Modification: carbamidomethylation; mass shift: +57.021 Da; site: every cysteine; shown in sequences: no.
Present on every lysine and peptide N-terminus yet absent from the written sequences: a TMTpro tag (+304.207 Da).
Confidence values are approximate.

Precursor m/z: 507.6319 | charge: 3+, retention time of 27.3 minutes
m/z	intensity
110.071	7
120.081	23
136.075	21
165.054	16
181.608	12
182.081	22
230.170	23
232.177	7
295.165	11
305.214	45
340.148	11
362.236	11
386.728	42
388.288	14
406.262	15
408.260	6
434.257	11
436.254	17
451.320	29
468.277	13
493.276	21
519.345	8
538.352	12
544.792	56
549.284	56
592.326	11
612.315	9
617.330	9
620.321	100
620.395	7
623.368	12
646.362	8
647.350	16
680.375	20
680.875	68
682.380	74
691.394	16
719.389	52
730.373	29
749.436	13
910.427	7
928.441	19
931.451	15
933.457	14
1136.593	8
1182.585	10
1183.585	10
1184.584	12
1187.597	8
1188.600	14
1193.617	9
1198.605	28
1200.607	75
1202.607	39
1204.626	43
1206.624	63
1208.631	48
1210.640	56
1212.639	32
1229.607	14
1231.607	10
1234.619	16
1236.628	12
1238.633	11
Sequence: TITELGEK plus a sodium ion in place of a proton (+21.982 Da), site not determined
Confidence: 0.40
Neutral mass: 1519.874 Da
Peaks accounted for:
110.071	7	?
120.081	23	?
136.075	21	?
165.054	16	?
181.608	12	?
182.081	22	?
230.170	23	?
232.177	7	?
295.165	11	?
305.214	45	whole tag
340.148	11	?
362.236	11	?
386.728	42	y4++
388.288	14	?
406.262	15	b1+
408.260	6	?
434.257	11	?
436.254	17	?
451.320	29	y1+
468.277	13	?
493.276	21	?
519.345	8	b2+
538.352	12	?
544.792	56	?
549.284	56	?
592.326	11	?
612.315	9	?
617.330	9	?
620.321	100	?
620.395	7	b3+
623.368	12	?
646.362	8	?
647.350	16	?
680.375	20	?
680.875	68	?
682.380	74	?
691.394	16	?
719.389	52	?
730.373	29	?
749.436	13	b4+
910.427	7	?
928.441	19	?
931.451	15	?
933.457	14	?
1136.593	8	?
1182.585	10	?
1183.585	10	?
1184.584	12	?
1187.597	8	?
1188.600	14	?
1193.617	9	?
1198.605	28	?
1200.607	75	?
1202.607	39	?
1204.626	43	?
1206.624	63	?
1208.631	48	?
1210.640	56	?
1212.639	32	?
1229.607	14	?
1231.607	10	?
1234.619	16	?
1236.628	12	?
1238.633	11	?

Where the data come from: organism=Homo sapiens. Sample details: material: Merkel cell carcinoma cells. Digest: trypsin. Acquired on Orbitrap Eclipse with HCD.